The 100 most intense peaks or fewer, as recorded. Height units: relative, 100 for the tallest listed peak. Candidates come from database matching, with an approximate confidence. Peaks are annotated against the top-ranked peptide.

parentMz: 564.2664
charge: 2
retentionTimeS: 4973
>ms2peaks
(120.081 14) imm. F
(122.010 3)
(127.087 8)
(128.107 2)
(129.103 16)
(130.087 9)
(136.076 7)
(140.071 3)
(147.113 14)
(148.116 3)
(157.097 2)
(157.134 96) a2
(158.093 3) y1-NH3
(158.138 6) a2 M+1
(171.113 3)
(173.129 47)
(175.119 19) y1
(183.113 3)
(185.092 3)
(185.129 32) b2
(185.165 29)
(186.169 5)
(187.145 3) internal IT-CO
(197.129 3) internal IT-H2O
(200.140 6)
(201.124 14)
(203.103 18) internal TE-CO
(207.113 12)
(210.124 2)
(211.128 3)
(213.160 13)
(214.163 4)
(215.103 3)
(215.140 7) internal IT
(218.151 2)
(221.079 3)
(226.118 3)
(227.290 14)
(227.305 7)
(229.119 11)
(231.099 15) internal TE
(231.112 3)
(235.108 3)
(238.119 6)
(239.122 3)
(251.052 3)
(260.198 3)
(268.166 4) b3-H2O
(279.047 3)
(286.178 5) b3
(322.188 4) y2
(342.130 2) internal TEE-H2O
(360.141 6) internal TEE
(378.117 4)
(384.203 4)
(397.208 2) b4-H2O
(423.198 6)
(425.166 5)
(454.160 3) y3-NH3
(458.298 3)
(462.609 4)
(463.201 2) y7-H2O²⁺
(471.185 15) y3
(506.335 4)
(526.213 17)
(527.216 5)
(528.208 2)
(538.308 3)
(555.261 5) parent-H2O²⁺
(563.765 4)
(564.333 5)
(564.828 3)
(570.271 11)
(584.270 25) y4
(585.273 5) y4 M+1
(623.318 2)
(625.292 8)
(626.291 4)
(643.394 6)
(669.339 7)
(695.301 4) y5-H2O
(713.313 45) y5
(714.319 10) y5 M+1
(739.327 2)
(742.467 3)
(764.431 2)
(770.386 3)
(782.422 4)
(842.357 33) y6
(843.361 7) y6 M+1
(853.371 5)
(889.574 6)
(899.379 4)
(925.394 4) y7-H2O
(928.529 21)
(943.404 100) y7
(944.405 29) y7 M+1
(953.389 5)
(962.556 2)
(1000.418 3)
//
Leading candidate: AITEELC[+45.9877]FR
Confidence: 0.99
Modified residues: methylthio (MMTS) blocking on C7; Calculated monoisotopic mass: 1126.5151 Da; Precursor mass error: +2.8 ppm; Share of listed intensity explained: 54%; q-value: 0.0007; Stretches of unproven order: A1-I2

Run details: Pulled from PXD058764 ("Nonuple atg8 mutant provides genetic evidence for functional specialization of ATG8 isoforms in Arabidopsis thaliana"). The material is from Arabidopsis thaliana. Recorded for this sample: strain: Col-0; material: seedlings, 7-day-old; extract: streptavidin pull-down of biotinylated proteins, on-bead trypsin digest. Proteolytic enzyme: trypsin. The mass spectrometer used was Orbitrap Exploris 480, with HCD as the fragmentation method.